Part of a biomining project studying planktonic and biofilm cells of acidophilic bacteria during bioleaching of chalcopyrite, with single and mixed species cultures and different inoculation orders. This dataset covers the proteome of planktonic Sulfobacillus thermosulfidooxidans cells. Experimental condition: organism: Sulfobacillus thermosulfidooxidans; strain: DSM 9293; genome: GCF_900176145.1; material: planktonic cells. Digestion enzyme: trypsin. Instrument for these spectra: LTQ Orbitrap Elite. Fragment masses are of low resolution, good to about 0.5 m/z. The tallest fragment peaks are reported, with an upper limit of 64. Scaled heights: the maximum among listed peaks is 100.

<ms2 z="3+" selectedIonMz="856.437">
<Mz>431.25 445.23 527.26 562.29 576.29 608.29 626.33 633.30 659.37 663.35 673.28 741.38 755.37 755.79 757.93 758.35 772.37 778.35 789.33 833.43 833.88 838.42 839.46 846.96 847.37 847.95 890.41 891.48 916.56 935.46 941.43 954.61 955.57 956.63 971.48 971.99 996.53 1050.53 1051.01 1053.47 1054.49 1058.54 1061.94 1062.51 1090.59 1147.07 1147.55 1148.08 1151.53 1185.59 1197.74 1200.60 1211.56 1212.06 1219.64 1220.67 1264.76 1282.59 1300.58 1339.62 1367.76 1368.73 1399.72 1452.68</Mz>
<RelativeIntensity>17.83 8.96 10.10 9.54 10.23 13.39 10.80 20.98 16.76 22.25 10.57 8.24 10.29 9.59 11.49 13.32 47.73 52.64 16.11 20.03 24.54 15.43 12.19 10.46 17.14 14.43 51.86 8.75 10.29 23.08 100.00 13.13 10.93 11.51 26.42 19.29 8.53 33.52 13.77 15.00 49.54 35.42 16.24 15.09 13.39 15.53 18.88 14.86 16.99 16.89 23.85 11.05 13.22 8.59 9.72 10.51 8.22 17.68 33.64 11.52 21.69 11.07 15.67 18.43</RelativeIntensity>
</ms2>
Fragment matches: 445.23 (y5) | 576.29 (y6 +M) | 633.30 (y7 +G) | 833.43 (y9 +AE) | 890.41 (y10 +G) | 1053.47 (y11 +Y) | 1200.60 (y12 +F) | 755.37 (y15++ +PLV) | 971.48 (y18++ +YIR) | 1050.53 (y20++ +SA) | 626.33 (b7) | 789.33 (b8 +Y) | 1058.54 (b10 +IR) | 1367.76 (b13 +PLV) | 757.93 (b14++ +F) | 996.53 (b19++) | 1061.94 (b20++ +M) | 1090.59 (b21++ +G) | 1147.55 (b22++ +L) | 1211.56 (b24++ +GA) | 1282.59 (y13-NH3) | 608.29 (b7-H2O) | 772.37 (b8-NH3) | 527.26 (a6 or y11++) | 891.48 (y10 isotope) | 1368.73 (b13 isotope)
Match: AN[Ammonia-loss]GLESAYIRPLVFYGAEGMGLGAK
Confidence in the match: 0.70
Other possibilities: n/a
Neutral mass: 2566.289 Da